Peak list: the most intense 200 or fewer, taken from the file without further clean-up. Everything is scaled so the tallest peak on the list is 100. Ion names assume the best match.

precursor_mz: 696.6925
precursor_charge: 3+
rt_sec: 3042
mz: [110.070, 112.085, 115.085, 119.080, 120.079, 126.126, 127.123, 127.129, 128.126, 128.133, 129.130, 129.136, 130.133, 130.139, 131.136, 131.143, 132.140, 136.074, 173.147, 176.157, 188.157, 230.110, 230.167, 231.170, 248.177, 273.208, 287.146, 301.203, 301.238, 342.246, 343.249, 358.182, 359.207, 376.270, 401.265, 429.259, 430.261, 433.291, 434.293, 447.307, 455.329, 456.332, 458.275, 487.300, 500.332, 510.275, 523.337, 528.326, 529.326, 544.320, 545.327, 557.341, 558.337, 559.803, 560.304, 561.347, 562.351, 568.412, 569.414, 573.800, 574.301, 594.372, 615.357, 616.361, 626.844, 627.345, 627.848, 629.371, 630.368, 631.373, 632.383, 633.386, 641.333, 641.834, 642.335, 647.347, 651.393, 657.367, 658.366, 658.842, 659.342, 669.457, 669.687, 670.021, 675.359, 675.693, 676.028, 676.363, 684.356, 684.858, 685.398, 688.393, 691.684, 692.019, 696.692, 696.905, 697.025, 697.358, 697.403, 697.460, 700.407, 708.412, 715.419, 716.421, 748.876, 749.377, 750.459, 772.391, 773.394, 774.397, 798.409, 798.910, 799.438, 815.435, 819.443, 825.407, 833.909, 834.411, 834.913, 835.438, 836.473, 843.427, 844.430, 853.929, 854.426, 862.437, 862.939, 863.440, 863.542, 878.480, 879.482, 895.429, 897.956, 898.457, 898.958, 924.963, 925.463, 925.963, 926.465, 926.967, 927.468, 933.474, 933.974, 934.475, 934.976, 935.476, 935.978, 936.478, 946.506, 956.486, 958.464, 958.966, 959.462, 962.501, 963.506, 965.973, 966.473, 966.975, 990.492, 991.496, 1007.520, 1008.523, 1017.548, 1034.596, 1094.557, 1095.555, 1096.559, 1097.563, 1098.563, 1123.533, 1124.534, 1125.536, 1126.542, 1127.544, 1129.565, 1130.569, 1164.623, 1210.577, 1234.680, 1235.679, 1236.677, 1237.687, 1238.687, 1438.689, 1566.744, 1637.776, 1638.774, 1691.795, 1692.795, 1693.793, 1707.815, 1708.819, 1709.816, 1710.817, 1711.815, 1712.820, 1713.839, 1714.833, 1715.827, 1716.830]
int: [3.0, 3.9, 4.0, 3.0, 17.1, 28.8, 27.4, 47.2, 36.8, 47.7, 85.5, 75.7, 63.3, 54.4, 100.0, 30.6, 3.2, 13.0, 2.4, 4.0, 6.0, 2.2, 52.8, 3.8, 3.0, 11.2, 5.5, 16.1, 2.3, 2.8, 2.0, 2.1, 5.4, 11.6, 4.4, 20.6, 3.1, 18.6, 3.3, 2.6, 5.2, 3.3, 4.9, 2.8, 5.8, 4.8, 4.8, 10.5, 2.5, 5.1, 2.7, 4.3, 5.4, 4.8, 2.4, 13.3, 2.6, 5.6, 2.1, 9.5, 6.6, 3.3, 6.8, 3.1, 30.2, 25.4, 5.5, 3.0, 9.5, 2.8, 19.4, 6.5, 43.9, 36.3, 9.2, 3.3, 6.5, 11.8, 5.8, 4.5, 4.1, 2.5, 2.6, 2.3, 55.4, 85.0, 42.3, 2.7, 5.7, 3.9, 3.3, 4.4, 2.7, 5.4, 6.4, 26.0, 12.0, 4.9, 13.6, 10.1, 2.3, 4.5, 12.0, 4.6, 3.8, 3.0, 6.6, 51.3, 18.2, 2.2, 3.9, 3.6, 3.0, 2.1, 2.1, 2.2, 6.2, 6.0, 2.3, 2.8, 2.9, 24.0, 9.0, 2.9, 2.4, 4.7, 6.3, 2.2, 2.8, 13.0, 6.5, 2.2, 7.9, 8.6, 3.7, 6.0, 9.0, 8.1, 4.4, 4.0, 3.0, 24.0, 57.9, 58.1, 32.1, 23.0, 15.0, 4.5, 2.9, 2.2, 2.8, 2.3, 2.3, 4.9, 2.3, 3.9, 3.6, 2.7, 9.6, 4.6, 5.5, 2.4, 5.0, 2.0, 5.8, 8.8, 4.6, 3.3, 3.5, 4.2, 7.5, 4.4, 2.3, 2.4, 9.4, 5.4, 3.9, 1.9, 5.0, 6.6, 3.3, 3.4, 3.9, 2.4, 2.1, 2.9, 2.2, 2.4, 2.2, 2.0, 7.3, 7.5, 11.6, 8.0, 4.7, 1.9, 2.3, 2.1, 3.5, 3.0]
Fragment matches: immonium R-NH3 at 112.085; immonium F at 120.079; reporter at 126.126; reporter at 127.123; reporter at 127.129; reporter at 128.126; reporter at 128.133; reporter at 129.130; reporter at 129.136; reporter at 130.133; reporter at 130.139; reporter at 131.136; reporter at 131.143; reporter iso1 at 132.140; immonium Y at 136.074; whole tag at 230.167; whole tag iso1 at 231.170; a1 at 273.208; b1 at 301.203; y1 at 376.270; a2 at 401.265; b2 at 429.259; b2 iso1 at 430.261; y2 at 433.291; y2 iso1 at 434.293; a3 at 500.332; b3 at 528.326; b3 iso1 at 529.326; y3-NH3 at 544.320; y3-NH3 iso1 at 545.327; y3 at 561.347; y3 iso1 at 562.351; b8²⁺ at 573.800; b8²⁺ iso1 at 574.301; y4-NH3 at 615.357; y4-NH3 iso1 at 616.361; y9-CH4SO²⁺ at 626.844; y9-CH4SO²⁺ iso1 at 627.345; y9-CH4SO²⁺ iso2 at 627.848; a4 at 629.371; y4 at 632.383; y4 iso1 at 633.386; b4 at 657.367; b4 iso1 at 658.366; y9²⁺ at 658.842; y9²⁺ iso1 at 659.342; p-CH4SO³⁺ at 675.359; p-CH4SO³⁺ iso1 at 675.693; p-CH4SO³⁺ iso2 at 676.028; p-CH4SO³⁺ iso3 at 676.363; p³⁺ at 696.692; p³⁺ iso1 at 697.025; p³⁺ iso2 at 697.358; y5-CH4SO at 715.419; y5-CH4SO iso1 at 716.421; b5 at 772.391; b5 iso1 at 773.394; b5 iso2 at 774.397; a6 at 815.435; b6 at 843.427; b6 iso1 at 844.430; y6-CH4SO at 878.480; y6-CH4SO iso1 at 879.482; a7 at 962.501; a7 iso1 at 963.506; b7 at 990.492; b7 iso1 at 991.496; b8-NH3 at 1129.565; b8-NH3 iso1 at 1130.569; b12-H2O at 1637.776; b12-H2O iso1 at 1638.774
Leading candidate: [TMT6plex]-AQVEDAFRYM[Oxidation]AQGK[TMT6plex] (confidence 99%)
Modified residues: a TMT 6/10/11-plex tag on the N-terminus, oxidation on M10 and a TMT 6/10/11-plex tag on K14; Calculated monoisotopic mass: 2087.0876 Da; Precursor mass error: -15.3 ppm; Backbone bonds with an ion: 12 of 13; From protein: Fatty acid synthase (Fasn, P19096); Organism: Mus musculus; Precursor neutral mass: 2087.056 Da; Order not shown by the fragments: Y9-M10

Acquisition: Sample organism: Mus musculus. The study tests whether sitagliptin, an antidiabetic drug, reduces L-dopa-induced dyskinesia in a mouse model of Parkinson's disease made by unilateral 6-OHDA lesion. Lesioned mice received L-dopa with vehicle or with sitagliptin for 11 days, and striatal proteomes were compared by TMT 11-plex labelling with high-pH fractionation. Sample details: run type: fraction series; material: striatum; mixed conditions: vehicle + L-dopa and sitagliptin + L-dopa; fraction: fraction 01. Digestion of the proteins employed trypsin. Instrument: Orbitrap Exploris 240, HCD.